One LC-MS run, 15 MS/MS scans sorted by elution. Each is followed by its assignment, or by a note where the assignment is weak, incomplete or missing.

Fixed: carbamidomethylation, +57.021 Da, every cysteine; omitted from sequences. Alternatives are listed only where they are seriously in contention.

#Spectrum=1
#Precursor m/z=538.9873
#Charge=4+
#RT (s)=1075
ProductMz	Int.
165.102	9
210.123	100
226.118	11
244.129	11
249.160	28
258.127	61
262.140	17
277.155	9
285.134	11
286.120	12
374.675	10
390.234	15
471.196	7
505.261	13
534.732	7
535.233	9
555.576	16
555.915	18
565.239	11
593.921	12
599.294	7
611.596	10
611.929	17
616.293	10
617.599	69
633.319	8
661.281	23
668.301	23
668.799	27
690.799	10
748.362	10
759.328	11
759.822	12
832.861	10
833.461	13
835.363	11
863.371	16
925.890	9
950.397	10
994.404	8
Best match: [Carbamyl]-KMADFHKEEMDDQDKDK (confidence 99%)
Annotated peaks: y2-H2O at 244.129; y2 at 262.140; b2-H2O at 285.134; b2-NH3 at 286.120; y6++ at 374.675; y3 at 390.234; b4-H2O at 471.196; y4 at 505.261; precursor-NH3++++ at 534.732; y13+++ at 555.576; y13+++ 13C at 555.915; y14+++ at 593.921; y5-NH3 at 616.293; y15+++ at 617.599; y5 at 633.319; y16+++ at 661.281; y11++ at 690.799; y12++ at 759.328; y13++ at 832.861; y7 at 863.371; y15++ at 925.890; y8 at 994.404

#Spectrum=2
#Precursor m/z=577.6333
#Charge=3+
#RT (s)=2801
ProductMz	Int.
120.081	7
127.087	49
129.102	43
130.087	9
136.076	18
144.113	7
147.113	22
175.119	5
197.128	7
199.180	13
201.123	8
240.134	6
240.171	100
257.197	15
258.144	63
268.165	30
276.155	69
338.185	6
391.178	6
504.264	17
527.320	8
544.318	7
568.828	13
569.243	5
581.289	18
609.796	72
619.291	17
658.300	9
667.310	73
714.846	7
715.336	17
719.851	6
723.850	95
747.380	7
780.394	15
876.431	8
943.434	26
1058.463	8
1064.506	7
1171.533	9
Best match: [Carbamyl]-KLLDGPSTEKDLDEK (confidence 99%)
Annotated peaks: y1-H2O at 129.102; y1-NH3 at 130.087; a1 at 144.113; y1 at 147.113; a2 at 257.197; y2-H2O at 258.144; b2-NH3 at 268.165; y2 at 276.155; y3 at 391.178; y4 at 504.264; y10++ at 581.289; y11++ at 609.796; y5 at 619.291; y12-H2O++ at 658.300; y12++ at 667.310; y13-H2O++ at 714.846; y13-NH3++ at 715.336; b13-NH3++ at 719.851; y13++ at 723.850; y6 at 747.380; y14++ at 780.394; y7 at 876.431; y9 at 1064.506

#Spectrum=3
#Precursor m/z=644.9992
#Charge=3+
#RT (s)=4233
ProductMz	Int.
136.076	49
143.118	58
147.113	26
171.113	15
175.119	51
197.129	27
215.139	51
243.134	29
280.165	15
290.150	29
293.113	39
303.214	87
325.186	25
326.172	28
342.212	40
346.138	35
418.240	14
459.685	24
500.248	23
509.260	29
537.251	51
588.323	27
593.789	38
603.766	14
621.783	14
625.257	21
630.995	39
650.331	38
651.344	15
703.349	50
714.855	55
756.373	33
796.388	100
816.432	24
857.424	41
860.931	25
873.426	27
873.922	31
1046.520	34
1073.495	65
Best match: [Carbamyl]-GLKYELISETGGSHDKR (confidence 98%)
Annotated peaks: imm. Y at 136.076; y1 at 175.119; internal EL-CO at 215.139; internal EL at 243.134; internal YE at 293.113; y2 at 303.214; b3-NH3 at 325.186; b3 at 342.212; y3 at 418.240; y10++ at 537.251; y11++ at 593.789; y12++ at 650.331; y13++ at 714.855; y7 at 756.373; y14++ at 796.388; y8 at 857.424; y10 at 1073.495

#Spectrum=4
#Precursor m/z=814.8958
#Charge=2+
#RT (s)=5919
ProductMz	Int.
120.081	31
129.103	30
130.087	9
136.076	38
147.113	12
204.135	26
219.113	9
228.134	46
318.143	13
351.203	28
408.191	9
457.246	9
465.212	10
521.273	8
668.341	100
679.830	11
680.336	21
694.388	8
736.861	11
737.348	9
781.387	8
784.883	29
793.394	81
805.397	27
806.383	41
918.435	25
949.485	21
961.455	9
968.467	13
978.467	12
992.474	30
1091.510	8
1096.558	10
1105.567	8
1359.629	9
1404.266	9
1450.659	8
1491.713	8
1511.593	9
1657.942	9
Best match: [Carbamyl]-INFDKYHPGYFGK (confidence 99%)
Annotated peaks: imm. F at 120.081; a1 at 129.103; y1-NH3 at 130.087; imm. Y at 136.076; y1 at 147.113; y2 at 204.135; internal PGY at 318.143; y3 at 351.203; internal PGYF at 465.212; y6 at 668.341; y11++ at 679.830; y7 at 805.397; precursor-NH3++ at 806.383; b7 at 961.455; y8 at 968.467; y9 at 1096.558

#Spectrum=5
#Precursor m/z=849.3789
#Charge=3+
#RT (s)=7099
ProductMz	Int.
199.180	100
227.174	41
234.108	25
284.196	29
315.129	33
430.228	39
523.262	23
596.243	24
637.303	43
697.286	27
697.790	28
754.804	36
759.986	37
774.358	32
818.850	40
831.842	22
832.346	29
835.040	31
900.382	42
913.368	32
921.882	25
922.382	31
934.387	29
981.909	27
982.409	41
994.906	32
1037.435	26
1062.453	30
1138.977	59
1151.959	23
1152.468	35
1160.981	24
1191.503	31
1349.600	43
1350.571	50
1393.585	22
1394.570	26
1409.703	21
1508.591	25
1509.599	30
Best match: [Carbamyl]-LLGEQYYKDAMEQCHNYNAR (confidence 99%)
Annotated peaks: internal GEQ at 315.129; y4 at 523.262; y9++ at 596.243; y5 at 637.303; y11++ at 697.286; y11++ 13C at 697.790; y12++ at 754.804; y6 at 774.358; y13++ at 818.850; y14++ at 900.382; y7 at 934.387; y15++ at 981.909; y15++ 13C at 982.409; y16-NH3++ at 1037.435; y8 at 1062.453; y18++ at 1138.977; y9 at 1191.503; y11 at 1393.585; y12 at 1508.591; y12 13C at 1509.599

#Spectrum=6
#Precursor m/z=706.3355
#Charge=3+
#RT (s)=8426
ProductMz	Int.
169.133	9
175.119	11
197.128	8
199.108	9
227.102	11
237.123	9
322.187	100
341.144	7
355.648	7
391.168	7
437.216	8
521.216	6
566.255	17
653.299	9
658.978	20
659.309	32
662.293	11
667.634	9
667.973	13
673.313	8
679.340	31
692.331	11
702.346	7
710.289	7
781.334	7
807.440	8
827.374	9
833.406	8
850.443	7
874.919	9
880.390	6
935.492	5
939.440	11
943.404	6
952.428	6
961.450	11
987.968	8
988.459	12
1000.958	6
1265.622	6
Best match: [Carbamyl]-VPENTMHAMQQKLEDFR (confidence 99%)
Annotated peaks: y1 at 175.119; internal PE-CO at 199.108; internal PE at 227.102; y2 at 322.187; internal PEN at 341.144; y3 at 437.216; y4 at 566.255; y16+++ at 658.978; y16+++ 13C at 659.309; y5 at 679.340; internal PENTMH at 710.289; y6 at 807.440; y14++ at 874.919; y7 at 935.492; y15++ at 939.440; y16++ at 987.968; y10 at 1265.622

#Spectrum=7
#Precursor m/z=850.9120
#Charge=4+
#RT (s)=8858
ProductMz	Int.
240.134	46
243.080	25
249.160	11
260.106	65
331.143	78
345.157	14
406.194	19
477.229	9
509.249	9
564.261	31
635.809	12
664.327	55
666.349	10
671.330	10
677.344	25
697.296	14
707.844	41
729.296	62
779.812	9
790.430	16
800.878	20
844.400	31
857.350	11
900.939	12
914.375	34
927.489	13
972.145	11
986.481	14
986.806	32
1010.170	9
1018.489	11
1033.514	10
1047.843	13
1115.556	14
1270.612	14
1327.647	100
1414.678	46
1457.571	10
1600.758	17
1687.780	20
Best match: VCALGGSK[Carbamyl]AHDGGIYAISWSPDSTHLLSASGDK (confidence 85%); alternatively [Carbamyl]-VCALGGSKAHDGGIYAISWSPDSTHLLSASGDK (confidence 5%)
Same sequence; the site is what is uncertain.
Annotated peaks, taking the likeliest candidate: b2 at 260.106; b3 at 331.143; internal CAL at 345.157; y4 at 406.194; y5 at 477.229; y6 at 564.261; y13++ at 664.327; y7 at 677.344; y14++ at 707.844; y8 at 790.430; b16++ at 800.878; y16++ at 844.400; b18++ at 900.939; y9 at 927.489; y31+++ at 1047.843; y13 at 1327.647; y14 at 1414.678; b16 at 1600.758; y16 at 1687.780

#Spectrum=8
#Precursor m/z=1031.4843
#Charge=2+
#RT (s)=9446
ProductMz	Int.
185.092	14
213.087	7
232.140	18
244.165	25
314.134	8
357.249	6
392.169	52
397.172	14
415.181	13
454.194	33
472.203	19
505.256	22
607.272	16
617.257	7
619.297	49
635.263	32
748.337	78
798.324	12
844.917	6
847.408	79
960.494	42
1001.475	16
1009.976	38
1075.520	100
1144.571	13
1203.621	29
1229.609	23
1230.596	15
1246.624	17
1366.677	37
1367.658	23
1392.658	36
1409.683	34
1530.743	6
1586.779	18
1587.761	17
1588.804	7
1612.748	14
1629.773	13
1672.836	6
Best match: ETTTGYYK[Carbamyl]DIVENICGR (confidence 99%)
Annotated peaks: b2-H2O at 213.087; y2 at 232.140; b3-H2O at 314.134; y3 at 392.169; b4-H2O at 415.181; b5-H2O at 472.203; y4 at 505.256; y5 at 619.297; b6-H2O at 635.263; y6 at 748.337; b7-H2O at 798.324; y7 at 847.408; y8 at 960.494; y9 at 1075.520; y10 at 1246.624; y11-NH3 at 1392.658; y11 at 1409.683; y13-NH3 at 1612.748; y13 at 1629.773

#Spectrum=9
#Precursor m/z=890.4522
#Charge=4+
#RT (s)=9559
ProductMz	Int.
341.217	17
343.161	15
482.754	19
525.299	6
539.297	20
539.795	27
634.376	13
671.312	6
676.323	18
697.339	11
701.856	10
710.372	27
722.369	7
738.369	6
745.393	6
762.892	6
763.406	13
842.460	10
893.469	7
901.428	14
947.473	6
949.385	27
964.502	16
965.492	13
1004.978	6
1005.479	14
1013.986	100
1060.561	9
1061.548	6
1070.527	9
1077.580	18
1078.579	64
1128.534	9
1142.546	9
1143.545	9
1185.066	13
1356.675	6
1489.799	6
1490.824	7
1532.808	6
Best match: [Carbamyl]-KPGYHAPVALLNDIPQSTEQYDPFAEHRPPK (confidence 90%)
Annotated peaks: y3 at 341.217; internal LND at 343.161; b9++ at 482.754; b10++ at 539.297; y9++ at 539.795; y5 at 634.376; y17+++ at 676.323; b6 at 697.339; b13-NH3++ at 701.856; b13++ at 710.372; internal PFAEHR at 738.369; y6 at 763.406; b8 at 893.469; y15++ at 901.428; b9-NH3 at 947.473; b9 at 964.502; y17-H2O++ at 1004.978; y17-NH3++ at 1005.479; y17++ at 1013.986; b10-NH3 at 1060.561; y9-NH3 at 1061.548; y18++ at 1070.527; b10 at 1077.580; y9 at 1078.579; y20++ at 1185.066; y11 at 1356.675; b14 at 1532.808

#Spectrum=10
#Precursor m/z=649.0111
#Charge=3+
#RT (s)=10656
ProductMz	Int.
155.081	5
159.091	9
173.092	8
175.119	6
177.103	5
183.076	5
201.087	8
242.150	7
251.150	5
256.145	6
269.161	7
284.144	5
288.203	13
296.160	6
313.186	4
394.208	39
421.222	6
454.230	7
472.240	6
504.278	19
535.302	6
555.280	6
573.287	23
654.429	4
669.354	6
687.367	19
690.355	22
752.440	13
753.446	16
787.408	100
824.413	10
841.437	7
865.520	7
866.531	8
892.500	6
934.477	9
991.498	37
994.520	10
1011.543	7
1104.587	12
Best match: DDKLTPK[Carbamyl]IGFPWSEIR (confidence 95%)
Annotated peaks: imm. W at 159.091; y1 at 175.119; internal PK[Carbamyl] at 269.161; y2 at 288.203; y6++ at 394.208; b7++ at 421.222; b4-H2O at 454.230; b4 at 472.240; y4 at 504.278; b5-H2O at 555.280; b5 at 573.287; y5 at 690.355; y6 at 787.408; b7-NH3 at 824.413; b7 at 841.437; y7 at 934.477; y8 at 991.498; b9-NH3 at 994.520; b9 at 1011.543; y9 at 1104.587

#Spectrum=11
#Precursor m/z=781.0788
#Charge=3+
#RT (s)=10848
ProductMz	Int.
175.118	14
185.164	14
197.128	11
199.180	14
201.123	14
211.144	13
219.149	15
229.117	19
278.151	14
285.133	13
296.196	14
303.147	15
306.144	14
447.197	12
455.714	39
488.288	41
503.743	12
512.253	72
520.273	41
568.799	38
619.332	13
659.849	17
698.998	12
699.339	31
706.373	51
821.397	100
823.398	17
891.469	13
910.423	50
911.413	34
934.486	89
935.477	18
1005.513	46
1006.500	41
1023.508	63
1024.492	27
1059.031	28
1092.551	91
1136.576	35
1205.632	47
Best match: [Carbamyl]-CAHLQKELLLSAIDSVNATSK (confidence 98%)
Annotated peaks: internal LS at 201.123; internal ID at 229.117; b7-NH3++ at 447.197; b7++ at 455.714; b8-NH3++ at 503.743; b8++ at 512.253; y5 at 520.273; b9++ at 568.799; y6 at 619.332; b11-H2O++ at 659.849; y7 at 706.373; y8 at 821.397; b7 at 910.423; y9 at 934.486; y10 at 1005.513; b8 at 1023.508; y11 at 1092.551; b9 at 1136.576; y12 at 1205.632

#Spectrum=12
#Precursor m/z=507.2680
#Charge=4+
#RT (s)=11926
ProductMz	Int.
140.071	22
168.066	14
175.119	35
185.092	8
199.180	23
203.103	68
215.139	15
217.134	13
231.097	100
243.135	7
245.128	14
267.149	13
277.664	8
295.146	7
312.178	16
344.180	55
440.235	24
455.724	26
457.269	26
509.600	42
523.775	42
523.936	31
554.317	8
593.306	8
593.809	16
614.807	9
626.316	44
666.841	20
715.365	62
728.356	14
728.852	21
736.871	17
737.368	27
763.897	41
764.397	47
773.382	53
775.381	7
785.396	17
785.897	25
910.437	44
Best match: [Carbamyl]-TEILPPFFKHFWQHR (confidence 90%); alternatively TEILPPFFK[Carbamyl]HFWQHR (confidence 10%)
Same sequence; the site is what is uncertain.
Annotated peaks, taking the likeliest candidate: y1 at 175.119; internal EI-CO at 215.139; internal PF-CO at 217.134; internal EI at 243.135; internal PF at 245.128; internal FF-CO at 267.149; internal FF at 295.146; y2 at 312.178; y3 at 440.235; y6++ at 455.724; y11+++ at 509.600; y8++ at 593.306; y4 at 626.316; y9++ at 666.841; y10++ at 715.365; y11++ at 763.897; y11++ 13C at 764.397; y5 at 773.382; b12-NH3++ at 785.396; b12-NH3++ 13C at 785.897; y6 at 910.437

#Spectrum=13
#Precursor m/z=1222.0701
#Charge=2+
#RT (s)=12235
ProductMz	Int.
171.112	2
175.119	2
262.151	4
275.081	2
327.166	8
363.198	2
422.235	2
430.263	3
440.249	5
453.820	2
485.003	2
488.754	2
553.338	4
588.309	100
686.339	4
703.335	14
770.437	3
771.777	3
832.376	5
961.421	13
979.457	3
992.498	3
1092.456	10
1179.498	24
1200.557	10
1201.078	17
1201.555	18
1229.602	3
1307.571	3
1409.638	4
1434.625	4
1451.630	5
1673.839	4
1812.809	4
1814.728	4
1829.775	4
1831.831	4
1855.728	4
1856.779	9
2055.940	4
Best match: GLSSLLCNFTK[Carbamyl]SMEEDPQTSR (confidence 90%); alternatively [Carbamyl]-GLSSLLCNFTKSMEEDPQTSR (confidence 10%)
Same sequence; the site is what is uncertain.
Annotated peaks, taking the likeliest candidate: b2 at 171.112; y1 at 175.119; y2 at 262.151; internal CN at 275.081; b4-H2O at 327.166; y3 at 363.198; b5-H2O at 440.249; b6-H2O at 553.338; y5 at 588.309; y6 at 703.335; y7 at 832.376; y8 at 961.421; y9 at 1092.456; y10 at 1179.498; y12-NH3 at 1434.625; y12 at 1451.630

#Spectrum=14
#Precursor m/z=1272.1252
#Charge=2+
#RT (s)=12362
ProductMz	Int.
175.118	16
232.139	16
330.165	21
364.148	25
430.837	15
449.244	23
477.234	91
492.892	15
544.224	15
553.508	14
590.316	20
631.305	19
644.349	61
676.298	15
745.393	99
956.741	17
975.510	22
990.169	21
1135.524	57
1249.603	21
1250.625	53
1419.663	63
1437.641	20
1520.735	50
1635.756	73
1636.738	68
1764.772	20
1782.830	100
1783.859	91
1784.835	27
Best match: ITDFIK[Carbamyl]FDTGNLCMVTGGANLGR (confidence 95%)
Annotated peaks: y1 at 175.118; y2 at 232.139; b3 at 330.165; internal TDF at 364.148; b4 at 477.234; b5 at 590.316; y7 at 644.349; y8 at 745.393; y10 at 975.510; y11 at 1135.524; y14 at 1419.663; y15 at 1520.735; y16 at 1635.756; y17 at 1782.830

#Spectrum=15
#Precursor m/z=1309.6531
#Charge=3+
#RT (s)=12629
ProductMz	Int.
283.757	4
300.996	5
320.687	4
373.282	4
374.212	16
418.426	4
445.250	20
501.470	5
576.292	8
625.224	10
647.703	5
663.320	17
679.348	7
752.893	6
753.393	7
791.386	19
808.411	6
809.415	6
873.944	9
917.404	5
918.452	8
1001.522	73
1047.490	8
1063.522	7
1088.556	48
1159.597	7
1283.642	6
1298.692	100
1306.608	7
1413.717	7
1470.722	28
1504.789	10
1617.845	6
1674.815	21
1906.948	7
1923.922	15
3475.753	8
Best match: QTIAHQQQQLTNLQM[Oxidation]AAVTMGFGDPLSPLQSMAAQR (confidence 50%); alternatively QTIAHQQQQLTNLQMAAVTM[Oxidation]GFGDPLSPLQSMAAQR (confidence 35%)
Same sequence; the site is what is uncertain.
Annotated peaks, taking the likeliest candidate: y3 at 374.212; y4 at 445.250; y5 at 576.292; y6 at 663.320; b6 at 679.348; b13++ at 752.893; b13++ 13C at 753.393; y7 at 791.386; b14-NH3++ at 808.411; y15++ at 809.415; b8-NH3 at 918.452; y9 at 1001.522; b9 at 1063.522; y10 at 1088.556; b10-NH3 at 1159.597; y12 at 1298.692; b24-NH3++ at 1306.608; y13 at 1413.717; y14 at 1470.722; b13 at 1504.789; y16 at 1674.815; y18 at 1906.948

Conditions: Species of origin: Homo sapiens. Protease for the digest: trypsin. Precursors were fragmented using HCD.